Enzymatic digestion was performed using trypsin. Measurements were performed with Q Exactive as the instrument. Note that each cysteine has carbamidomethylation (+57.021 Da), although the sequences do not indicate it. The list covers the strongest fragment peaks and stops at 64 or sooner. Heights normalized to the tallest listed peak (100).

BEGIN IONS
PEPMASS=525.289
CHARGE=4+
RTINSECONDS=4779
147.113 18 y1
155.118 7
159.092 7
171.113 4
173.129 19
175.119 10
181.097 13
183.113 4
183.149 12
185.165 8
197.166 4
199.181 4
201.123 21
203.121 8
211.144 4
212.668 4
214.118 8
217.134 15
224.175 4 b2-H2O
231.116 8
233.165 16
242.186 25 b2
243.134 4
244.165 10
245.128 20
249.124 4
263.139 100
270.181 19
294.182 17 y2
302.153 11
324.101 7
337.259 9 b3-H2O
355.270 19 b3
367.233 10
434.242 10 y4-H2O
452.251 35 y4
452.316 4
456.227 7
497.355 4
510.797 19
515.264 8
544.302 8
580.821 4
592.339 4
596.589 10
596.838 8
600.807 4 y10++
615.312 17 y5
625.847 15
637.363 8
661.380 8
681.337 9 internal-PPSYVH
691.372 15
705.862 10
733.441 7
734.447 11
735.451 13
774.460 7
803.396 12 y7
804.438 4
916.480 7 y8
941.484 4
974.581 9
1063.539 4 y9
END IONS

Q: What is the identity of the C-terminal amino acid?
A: Lysine (K)

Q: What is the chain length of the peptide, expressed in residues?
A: It has 18 residues.

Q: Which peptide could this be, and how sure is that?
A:
- LKLPPSYVHFISTYGTFK (99%)